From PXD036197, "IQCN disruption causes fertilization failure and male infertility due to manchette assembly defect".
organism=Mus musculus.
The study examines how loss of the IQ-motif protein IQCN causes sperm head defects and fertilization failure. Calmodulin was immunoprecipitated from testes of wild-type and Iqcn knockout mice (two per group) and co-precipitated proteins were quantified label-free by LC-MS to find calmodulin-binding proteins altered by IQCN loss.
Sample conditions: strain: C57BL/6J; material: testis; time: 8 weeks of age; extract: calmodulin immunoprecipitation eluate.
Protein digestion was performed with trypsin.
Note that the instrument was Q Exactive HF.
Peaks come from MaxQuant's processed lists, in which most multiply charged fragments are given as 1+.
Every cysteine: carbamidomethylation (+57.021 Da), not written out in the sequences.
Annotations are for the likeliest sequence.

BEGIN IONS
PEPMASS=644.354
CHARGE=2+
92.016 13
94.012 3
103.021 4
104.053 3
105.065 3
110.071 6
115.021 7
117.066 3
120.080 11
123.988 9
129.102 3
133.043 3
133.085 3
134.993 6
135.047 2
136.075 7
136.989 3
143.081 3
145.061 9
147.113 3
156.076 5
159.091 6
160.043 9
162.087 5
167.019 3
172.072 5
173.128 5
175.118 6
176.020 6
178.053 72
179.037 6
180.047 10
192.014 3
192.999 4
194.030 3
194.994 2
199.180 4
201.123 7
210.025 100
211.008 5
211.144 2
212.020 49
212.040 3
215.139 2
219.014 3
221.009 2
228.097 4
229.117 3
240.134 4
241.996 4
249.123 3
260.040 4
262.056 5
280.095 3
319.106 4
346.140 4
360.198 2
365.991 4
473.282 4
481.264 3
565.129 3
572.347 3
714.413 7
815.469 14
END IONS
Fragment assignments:
175.12: y1+ +R
360.20: y3+ +AN
473.28: y4+ +L
572.35: y5+ +V
815.47: y8+ +TAA
172.07: b2+ +NG
Peptide candidates:
- NGSTLTAAVLANR, 80%